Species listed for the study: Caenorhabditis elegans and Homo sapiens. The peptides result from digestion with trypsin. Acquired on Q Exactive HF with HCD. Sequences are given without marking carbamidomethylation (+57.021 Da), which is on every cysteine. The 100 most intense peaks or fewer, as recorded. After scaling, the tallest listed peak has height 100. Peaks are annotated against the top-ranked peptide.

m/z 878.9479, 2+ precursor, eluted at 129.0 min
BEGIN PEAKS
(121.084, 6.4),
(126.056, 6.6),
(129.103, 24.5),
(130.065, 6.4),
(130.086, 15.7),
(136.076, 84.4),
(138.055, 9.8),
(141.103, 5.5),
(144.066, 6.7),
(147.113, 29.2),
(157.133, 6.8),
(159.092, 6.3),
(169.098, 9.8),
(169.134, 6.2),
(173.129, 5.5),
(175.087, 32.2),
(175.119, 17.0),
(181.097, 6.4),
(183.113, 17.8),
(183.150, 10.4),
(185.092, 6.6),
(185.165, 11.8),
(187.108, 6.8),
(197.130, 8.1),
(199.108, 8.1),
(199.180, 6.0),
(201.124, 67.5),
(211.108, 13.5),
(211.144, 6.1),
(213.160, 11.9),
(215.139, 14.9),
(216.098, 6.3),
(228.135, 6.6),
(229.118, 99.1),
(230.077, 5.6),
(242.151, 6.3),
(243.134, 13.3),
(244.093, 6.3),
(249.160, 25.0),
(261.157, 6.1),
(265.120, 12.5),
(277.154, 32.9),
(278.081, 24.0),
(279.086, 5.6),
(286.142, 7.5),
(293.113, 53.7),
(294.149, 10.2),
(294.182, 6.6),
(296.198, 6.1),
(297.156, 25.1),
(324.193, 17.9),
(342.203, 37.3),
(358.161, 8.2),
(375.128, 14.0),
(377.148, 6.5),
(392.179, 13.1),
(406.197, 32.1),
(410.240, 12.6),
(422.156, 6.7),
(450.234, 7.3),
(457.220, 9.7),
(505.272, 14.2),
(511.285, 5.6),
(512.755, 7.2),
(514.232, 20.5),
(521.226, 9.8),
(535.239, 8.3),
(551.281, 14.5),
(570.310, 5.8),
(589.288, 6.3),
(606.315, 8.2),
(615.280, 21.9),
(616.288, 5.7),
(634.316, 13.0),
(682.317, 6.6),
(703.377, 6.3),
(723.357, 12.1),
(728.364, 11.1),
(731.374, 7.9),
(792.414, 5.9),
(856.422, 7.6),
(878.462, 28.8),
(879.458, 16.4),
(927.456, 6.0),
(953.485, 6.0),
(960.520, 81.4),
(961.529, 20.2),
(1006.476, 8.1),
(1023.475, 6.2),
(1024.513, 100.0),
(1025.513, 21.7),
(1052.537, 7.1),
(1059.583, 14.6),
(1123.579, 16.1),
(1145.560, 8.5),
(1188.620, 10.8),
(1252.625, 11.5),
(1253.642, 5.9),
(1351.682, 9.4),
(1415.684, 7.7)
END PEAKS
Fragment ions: y9 1024.513, b2 229.118, immonium Y 136.076, y9-CH4SO 960.520, a2 201.124, int. YE 293.113, b3 342.203, int. LY 277.154, int. LYE 406.197, y1 147.113, int. PAQ 297.156, int. LY-CO 249.160, y1-H2O 129.103, y5 615.280, y9 isotope 1025.513, y4 514.232, y9-CH4SO isotope 961.529, b3-H2O 324.193, y10 1123.579, y1-NH3 130.086, int. LT 215.139, y10-CH4SO 1059.583, y5-CH4SO 551.281, b4 505.272, b2-H2O 211.108, int. YEV 392.179, b5 634.316, int. PAQL 410.240, int. YE-CO 265.120, int. VL 213.160, int. VL-CO 185.165, y11 1252.625, y6 728.364, y11-CH4SO 1188.620, y2 294.149, int. PA 169.098, y12-CH4SO 1351.682, a5 606.315, int. VP 197.130, y12 1415.684, y7 856.422, y4-CH4SO 450.234, y9++ 512.755, int. QL 242.151, int. VP-CO 169.134, y8 927.456, y5 isotope 616.288, int. PAQLT 511.285, int. PA-CO 141.103
Possible sequences:
  EVLYEVPAQLTGYM(ox)K (confidence 0.99)
Elemental formula: C80H125N17O25S; Monoisotopic mass: 1755.8753 Da; Precursor mass error: +3.4 ppm; Explained intensity: 71%; From protein: Nicotinic receptor-associated protein 1 (nra-1, Q9XUB9); Position in protein: 560-574; Organism: Caenorhabditis elegans; Stretches of unproven order: E1-V2, G12-Y13